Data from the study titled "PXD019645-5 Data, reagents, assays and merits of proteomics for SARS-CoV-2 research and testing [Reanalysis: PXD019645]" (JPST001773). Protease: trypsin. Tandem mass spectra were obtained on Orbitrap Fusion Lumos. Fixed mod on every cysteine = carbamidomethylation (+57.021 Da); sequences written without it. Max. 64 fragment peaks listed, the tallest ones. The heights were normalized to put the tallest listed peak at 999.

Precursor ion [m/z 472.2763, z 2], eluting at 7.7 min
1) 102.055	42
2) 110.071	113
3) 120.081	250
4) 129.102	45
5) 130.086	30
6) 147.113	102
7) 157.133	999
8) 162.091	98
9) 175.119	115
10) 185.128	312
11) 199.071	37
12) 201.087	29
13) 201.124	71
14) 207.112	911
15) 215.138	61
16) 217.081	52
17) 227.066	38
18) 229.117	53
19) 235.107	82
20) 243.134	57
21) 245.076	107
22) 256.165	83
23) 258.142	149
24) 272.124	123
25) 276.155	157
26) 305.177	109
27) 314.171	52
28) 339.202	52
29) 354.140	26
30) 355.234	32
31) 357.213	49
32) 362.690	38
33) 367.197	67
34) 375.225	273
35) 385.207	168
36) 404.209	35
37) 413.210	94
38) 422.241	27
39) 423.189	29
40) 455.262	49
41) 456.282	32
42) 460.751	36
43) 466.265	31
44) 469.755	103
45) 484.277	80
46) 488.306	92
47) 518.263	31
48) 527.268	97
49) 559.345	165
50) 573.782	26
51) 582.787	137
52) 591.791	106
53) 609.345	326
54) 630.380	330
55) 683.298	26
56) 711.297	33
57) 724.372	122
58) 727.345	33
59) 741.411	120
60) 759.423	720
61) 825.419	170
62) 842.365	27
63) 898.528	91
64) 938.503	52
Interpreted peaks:
y1 147.11
y2 276.16
y3 375.23
y4 488.31
y5 559.35
y6 630.38
y7 759.42
b2 185.13
b3 314.17
b4 385.21
y1-H2O 129.10
y1-NH3 130.09
y2-H2O 258.14
y3-H2O 357.21
y7-H2O 741.41
b4-H2O 367.20
a2 157.13
int(EA) 201.09
int(VE-CO) 201.12
int(LE-CO) 215.14
int(VE) 229.12
int(LE) 243.13
int(AAL) 256.17
int(EAA) 272.12
int(AALV) 355.23
E immonium 102.06
Proposed sequence: ALEAALVEK
Confidence: 99%
Modified residues: none | Backbone bonds with an ion: 7 of 8 | Measured neutral mass: 942.538 Da | Residues whose order the peaks leave open: A1-L2